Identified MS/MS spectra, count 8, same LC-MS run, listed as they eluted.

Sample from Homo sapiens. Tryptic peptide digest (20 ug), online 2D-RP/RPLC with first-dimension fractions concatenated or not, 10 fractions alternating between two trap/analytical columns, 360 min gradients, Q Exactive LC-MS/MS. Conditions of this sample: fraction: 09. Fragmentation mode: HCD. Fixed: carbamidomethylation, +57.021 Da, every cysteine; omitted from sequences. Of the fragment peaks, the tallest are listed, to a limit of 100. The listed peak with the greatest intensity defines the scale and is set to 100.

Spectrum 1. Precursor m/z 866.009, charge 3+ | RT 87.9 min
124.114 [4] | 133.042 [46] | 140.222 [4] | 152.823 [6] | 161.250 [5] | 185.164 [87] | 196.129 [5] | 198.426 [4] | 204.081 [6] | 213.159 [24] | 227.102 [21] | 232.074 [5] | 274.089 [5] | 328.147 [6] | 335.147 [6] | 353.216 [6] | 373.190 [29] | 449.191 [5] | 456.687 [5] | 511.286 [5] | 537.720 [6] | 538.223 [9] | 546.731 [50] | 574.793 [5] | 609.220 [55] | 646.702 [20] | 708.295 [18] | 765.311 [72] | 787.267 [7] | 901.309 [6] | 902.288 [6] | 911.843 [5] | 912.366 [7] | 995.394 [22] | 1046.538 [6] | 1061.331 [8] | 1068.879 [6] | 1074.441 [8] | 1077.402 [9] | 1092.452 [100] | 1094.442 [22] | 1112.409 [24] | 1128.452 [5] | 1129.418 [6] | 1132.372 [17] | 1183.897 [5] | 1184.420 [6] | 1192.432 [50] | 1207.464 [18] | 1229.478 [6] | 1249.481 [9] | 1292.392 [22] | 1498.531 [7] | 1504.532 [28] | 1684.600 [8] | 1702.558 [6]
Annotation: 133.042 is immonium C(cam); 185.164 is a2; 204.081 is internal-CA-CO; 213.159 is b2; 227.102 is internal-PE; 232.074 is internal-CA; 328.147 is internal-PET; 335.147 is y2; 373.190 is b3; 449.191 is y3; 456.687 is b8++; 537.720 is y9-H2O++; 538.223 is y9-NH3++; 546.731 is y9++; 609.220 is y4; 708.295 is y5; 765.311 is y6; 912.366 is b8; 995.394 is y8; 1074.441 is y9-H2O; 1092.452 is y9; 1112.409 is y19++; 1128.452 is b10; 1183.897 is y20-NH3++; 1192.432 is y20++; 1207.464 is y10; 1229.478 is b11; 1504.532 is b13; 1684.600 is y14
Hits:
1. VLCACNGHSETCDPETGVCNCR, almost certain

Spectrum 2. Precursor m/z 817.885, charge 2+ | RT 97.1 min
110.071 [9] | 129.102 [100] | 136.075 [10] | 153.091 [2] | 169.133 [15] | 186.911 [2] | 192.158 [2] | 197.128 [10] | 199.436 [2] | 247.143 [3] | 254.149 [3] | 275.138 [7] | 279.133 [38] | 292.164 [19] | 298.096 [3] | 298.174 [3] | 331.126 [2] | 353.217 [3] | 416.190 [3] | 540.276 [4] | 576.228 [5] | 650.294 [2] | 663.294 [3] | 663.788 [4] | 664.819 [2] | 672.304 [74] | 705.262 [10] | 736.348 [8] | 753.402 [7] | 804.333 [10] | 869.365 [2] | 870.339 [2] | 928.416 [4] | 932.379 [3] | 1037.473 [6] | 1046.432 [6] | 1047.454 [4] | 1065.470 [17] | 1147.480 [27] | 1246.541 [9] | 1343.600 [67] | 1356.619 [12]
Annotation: 110.071 is immonium H; 136.075 is immonium Y; 169.133 is internal-PV-CO; 197.128 is internal-PV; 275.138 is b2-NH3; 279.133 is y2; 292.164 is b2; 298.096 is internal-CH; 298.174 is internal-PVT; 416.190 is y3; 540.276 is internal-PVTNQ; 576.228 is y4; 663.294 is y11-H2O++; 663.788 is y11-NH3++; 672.304 is y11++; 705.262 is y5; 736.348 is y12++; 804.333 is y6; 932.379 is y7; 1046.432 is y8; 1147.480 is y9; 1246.541 is y10; 1343.600 is y11; 1356.619 is b11
Hits:
1. YKPVTNQVECHPY, almost certain

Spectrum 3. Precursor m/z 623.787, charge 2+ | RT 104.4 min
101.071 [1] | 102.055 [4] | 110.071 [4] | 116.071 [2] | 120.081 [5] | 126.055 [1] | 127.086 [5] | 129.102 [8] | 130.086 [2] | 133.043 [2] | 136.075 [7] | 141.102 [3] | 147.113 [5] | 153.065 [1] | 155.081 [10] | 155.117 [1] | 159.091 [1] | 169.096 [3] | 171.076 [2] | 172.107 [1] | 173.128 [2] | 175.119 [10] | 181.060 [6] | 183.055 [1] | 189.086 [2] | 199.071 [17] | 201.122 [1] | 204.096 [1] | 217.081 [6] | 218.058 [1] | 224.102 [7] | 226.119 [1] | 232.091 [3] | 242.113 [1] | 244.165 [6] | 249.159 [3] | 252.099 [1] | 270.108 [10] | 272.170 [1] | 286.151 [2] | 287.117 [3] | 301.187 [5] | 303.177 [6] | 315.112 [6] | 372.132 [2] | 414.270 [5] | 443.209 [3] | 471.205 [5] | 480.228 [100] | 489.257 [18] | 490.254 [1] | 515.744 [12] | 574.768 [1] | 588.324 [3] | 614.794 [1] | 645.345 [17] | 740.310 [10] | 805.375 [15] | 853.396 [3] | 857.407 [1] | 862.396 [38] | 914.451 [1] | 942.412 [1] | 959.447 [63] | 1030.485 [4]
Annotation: 101.071 is immonium Q; 102.055 is a1; 127.086 is internal-PG-CO; 133.043 is immonium C(cam); 141.102 is internal-AP-CO; 155.081 is internal-PG; 159.091 is immonium W; 169.096 is internal-AP; 175.119 is y1; 189.086 is a2; 199.071 is b2-H2O; 217.081 is b2; 218.058 is internal-GC; 226.119 is internal-APG; 270.108 is b3-H2O; 286.151 is y2-NH3; 303.177 is y2; 315.112 is internal-PGC; 372.132 is internal-PGCG; 480.228 is y8++; 489.257 is y3; 515.744 is y9++; 588.324 is y4; 645.345 is y5; 805.375 is y6; 862.396 is y7; 959.447 is y8; 1030.485 is y9
Hits:
1. ESAPGCGVWQR, almost certain

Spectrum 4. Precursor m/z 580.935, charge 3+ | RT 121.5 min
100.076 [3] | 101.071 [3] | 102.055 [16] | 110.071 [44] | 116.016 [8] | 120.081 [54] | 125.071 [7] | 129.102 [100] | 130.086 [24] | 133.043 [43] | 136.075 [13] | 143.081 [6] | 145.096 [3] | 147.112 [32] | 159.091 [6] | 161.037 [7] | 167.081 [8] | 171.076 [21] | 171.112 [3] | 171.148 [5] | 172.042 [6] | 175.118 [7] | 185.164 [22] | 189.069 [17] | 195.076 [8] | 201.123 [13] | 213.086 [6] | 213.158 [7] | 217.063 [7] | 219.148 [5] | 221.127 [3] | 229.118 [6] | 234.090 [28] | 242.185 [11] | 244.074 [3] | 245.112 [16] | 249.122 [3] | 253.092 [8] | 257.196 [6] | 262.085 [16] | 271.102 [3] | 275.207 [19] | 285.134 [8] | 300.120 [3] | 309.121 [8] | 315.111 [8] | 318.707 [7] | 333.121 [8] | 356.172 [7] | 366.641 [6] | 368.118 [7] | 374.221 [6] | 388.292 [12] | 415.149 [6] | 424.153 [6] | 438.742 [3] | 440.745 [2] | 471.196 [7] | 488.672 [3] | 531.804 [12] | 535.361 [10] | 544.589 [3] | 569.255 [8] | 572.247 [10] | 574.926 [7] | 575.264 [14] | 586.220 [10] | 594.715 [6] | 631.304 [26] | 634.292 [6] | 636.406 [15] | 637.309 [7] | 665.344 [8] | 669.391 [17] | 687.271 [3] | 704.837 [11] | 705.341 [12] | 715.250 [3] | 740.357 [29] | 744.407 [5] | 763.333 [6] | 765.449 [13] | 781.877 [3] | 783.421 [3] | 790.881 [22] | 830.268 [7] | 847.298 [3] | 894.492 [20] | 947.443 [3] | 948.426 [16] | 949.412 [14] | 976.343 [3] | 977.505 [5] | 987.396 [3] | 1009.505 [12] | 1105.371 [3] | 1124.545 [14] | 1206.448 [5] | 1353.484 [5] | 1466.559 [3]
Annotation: 102.055 is immonium E; 110.071 is immonium H; 120.081 is immonium F; 129.102 is y1-H2O; 130.086 is y1-NH3; 133.043 is a1; 147.112 is y1; 221.127 is internal-TF-CO; 234.090 is a2; 242.185 is internal-LK; 244.074 is b2-H2O; 249.122 is internal-TF; 253.092 is internal-HD; 257.196 is y2-H2O; 262.085 is b2; 275.207 is y2; 285.134 is internal-FH; 300.120 is b5-H2O++; 315.111 is b3-H2O; 318.707 is y5++; 333.121 is b3; 356.172 is internal-AFH; 366.641 is b6++; 368.118 is internal-HDN[Deamidated]; 374.221 is y6-H2O++; 388.292 is y3; 415.149 is b7-H2O++; 424.153 is b7++; 438.742 is y7-H2O++; 471.196 is internal-AFHD; 488.672 is b8++; 535.361 is y4; 574.926 is prec-H2O+++; 575.264 is prec-NH3+++; 594.715 is b10-H2O++; 631.304 is y10++; 636.406 is y5; 704.837 is y11++; 705.341 is y11++ isotope; 740.357 is y12++; 765.449 is y6; 781.877 is y13-H2O++; 790.881 is y13++; 830.268 is b7-NH3; 847.298 is b7; 894.492 is y7; 976.343 is b8; 1009.505 is y8; 1105.371 is b9; 1124.545 is y9; 1206.448 is b10; 1353.484 is b11
Hits:
1. CTAFHDN[Deamidated]EETFLKK, almost certain

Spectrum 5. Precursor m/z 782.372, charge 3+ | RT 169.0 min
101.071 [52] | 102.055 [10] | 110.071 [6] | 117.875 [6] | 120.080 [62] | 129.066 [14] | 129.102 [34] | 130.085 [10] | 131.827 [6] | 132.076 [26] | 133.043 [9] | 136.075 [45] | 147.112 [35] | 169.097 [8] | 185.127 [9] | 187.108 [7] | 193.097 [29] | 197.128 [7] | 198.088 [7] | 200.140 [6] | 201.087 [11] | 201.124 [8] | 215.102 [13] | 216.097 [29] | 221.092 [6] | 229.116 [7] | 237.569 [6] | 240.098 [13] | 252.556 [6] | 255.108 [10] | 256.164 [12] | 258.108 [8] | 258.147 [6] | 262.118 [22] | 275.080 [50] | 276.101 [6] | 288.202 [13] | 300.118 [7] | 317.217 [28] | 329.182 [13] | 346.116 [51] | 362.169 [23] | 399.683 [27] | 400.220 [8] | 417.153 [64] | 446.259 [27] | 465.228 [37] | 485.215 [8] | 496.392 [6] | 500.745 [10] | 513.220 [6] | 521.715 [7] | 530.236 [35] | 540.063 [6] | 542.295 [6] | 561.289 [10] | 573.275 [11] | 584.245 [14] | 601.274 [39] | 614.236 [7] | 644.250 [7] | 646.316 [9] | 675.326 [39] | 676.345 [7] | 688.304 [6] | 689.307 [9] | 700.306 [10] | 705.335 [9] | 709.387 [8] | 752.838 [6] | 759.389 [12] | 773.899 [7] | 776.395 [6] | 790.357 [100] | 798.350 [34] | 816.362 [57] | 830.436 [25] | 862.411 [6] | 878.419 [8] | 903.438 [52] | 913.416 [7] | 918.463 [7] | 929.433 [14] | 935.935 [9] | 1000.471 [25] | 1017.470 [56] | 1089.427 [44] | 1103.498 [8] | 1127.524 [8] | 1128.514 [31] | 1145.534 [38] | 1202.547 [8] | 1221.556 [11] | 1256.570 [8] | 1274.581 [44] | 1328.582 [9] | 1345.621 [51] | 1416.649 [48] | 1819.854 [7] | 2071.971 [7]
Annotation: 101.071 is immonium Q; 102.055 is immonium E; 129.102 is y1-H2O; 130.085 is y1-NH3; 133.043 is immonium C(cam); 147.112 is y1; 185.127 is internal-AL; 198.088 is internal-SQ-H2O; 201.087 is internal-AE; 201.124 is internal-LD-CO; 216.097 is internal-SQ; 229.116 is internal-LD; 240.098 is internal-EQ-H2O; 256.164 is internal-AAL; 258.108 is internal-EQ; 275.080 is b2; 317.217 is y3; 329.182 is internal-SQI; 346.116 is b3; 400.220 is internal-LASQ; 417.153 is b4; 446.259 is y4; 530.236 is b5; 561.289 is y5; 573.275 is y10++; 584.245 is b6-NH3; 601.274 is b6; 675.326 is y6; 688.304 is b7; 790.357 is y7; 798.350 is b8-H2O; 816.362 is b8; 903.438 is y8; 1000.471 is b10; 1017.470 is y9; 1127.524 is y10-H2O; 1128.514 is y10-NH3; 1145.534 is y10; 1256.570 is y11-H2O; 1274.581 is y11; 1328.582 is y12-NH3; 1345.621 is y12; 1416.649 is y13
Hits:
1. NCAALASQIAAEQNLDNDEGLK, almost certain

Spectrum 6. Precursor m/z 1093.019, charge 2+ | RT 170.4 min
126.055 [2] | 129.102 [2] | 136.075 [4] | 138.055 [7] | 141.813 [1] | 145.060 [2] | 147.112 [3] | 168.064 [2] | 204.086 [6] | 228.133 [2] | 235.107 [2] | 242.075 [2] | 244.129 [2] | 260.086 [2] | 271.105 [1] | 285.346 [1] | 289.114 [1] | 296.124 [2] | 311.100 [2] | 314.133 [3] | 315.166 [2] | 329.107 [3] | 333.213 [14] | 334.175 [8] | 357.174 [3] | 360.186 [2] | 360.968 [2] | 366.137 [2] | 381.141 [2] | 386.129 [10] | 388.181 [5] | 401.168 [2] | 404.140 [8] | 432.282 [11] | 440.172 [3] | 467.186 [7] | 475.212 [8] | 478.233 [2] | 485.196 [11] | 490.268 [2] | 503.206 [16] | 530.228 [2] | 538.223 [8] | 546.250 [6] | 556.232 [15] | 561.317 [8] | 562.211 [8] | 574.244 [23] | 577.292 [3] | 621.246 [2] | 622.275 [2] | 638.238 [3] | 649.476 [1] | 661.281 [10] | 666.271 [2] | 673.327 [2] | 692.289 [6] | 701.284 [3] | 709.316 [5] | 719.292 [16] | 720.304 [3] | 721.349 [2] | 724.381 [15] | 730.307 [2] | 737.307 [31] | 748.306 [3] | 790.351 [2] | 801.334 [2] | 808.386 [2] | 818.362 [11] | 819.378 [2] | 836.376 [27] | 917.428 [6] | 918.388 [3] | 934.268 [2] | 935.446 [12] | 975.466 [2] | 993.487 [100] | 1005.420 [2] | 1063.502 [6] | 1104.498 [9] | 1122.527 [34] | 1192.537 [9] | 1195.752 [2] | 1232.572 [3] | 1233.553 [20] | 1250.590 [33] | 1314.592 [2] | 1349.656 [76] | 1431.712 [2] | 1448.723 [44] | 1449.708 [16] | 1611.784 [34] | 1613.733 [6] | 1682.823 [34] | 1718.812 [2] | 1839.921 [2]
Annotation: 129.102 is y1-H2O; 136.075 is immonium Y; 147.112 is y1; 228.133 is internal-VQ; 235.107 is internal-AY; 333.213 is y3; 334.175 is internal-VAY; 357.174 is internal-VQE; 432.282 is y4; 490.268 is internal-YVVQ; 561.317 is y5; 562.211 is internal-PGDYE; 661.281 is internal-PGDYEV; 724.381 is y6; 917.428 is b9-H2O; 975.466 is y9-H2O; 993.487 is y9; 1122.527 is y10; 1192.537 is b11; 1232.572 is y11-H2O; 1233.553 is y11-NH3; 1250.590 is y11; 1349.656 is y12; 1431.712 is y13-NH3; 1448.723 is y13; 1611.784 is y14; 1682.823 is y15
Hits:
1. [Acetyl]-GSCGVAYVVQEPGDYEVSVK, highly likely

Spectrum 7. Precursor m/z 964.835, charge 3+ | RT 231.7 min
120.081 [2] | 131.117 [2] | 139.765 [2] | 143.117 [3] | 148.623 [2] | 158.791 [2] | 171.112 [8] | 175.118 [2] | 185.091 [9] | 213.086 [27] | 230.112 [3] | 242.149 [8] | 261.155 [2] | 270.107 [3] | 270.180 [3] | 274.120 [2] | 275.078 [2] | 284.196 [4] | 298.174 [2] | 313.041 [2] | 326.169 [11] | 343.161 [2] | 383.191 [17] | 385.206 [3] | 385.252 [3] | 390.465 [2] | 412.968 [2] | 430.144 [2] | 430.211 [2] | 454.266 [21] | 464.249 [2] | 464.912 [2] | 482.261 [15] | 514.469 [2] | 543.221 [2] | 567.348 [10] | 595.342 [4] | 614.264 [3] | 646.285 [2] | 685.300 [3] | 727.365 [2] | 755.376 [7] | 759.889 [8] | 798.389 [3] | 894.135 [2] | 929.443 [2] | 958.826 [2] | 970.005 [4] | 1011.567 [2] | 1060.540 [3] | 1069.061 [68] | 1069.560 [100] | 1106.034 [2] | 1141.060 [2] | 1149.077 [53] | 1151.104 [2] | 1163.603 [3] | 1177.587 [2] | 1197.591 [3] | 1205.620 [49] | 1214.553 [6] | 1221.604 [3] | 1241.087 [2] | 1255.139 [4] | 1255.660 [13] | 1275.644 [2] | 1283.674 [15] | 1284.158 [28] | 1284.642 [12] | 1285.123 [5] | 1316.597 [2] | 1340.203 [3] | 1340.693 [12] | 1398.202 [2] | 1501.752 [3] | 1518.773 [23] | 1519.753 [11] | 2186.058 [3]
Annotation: 143.117 is internal-LG-CO; 171.112 is internal-LG; 175.118 is y1; 185.091 is a2; 213.086 is b2; 242.149 is internal-QL; 270.180 is internal-LGV; 274.120 is internal-LC; 298.174 is a3; 326.169 is b3; 383.191 is b4; 385.206 is internal-DLGV; 385.252 is y3; 430.211 is internal-GVLC; 454.266 is a5; 464.249 is b5-H2O; 482.261 is b5; 567.348 is a6; 595.342 is b6; 755.376 is b7; 958.826 is prec-NH3+++; 970.005 is y16++; 1060.540 is y18-NH3++; 1069.061 is y18++; 1069.560 is y18++ isotope; 1149.077 is y19++; 1205.620 is y20++; 1255.139 is y21++; 1283.674 is y22++; 1340.203 is y23++; 1340.693 is y23++ isotope
Hits:
1. PDLGVLCPTGCQLQEALLQQERPIR as its M+1 isotope, highly likely

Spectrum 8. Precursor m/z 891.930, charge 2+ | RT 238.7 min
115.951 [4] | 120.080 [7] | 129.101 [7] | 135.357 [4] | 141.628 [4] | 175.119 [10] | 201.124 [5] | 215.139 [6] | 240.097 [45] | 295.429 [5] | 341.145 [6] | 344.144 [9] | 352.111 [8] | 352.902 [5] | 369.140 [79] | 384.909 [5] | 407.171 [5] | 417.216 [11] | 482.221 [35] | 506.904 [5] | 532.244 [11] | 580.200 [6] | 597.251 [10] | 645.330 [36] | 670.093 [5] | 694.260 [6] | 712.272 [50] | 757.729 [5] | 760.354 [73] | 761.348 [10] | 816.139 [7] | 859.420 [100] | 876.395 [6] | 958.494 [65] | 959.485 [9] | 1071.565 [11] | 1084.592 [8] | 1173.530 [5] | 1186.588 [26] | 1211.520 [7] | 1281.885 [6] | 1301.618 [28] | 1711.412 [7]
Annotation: 175.119 is y1; 240.097 is b2; 341.145 is a3; 344.144 is internal-LDD; 352.111 is b3-NH3; 369.140 is b3; 417.216 is y3; 482.221 is b4; 532.244 is y4; 597.251 is b5; 645.330 is y5; 694.260 is b6-H2O; 712.272 is b6; 760.354 is y6; 859.420 is y7; 958.494 is y8; 1071.565 is y9; 1186.588 is y10; 1301.618 is y11
Hits:
1. [Gln->pyro-Glu]-QQELDDLVVDLDNQR, almost certain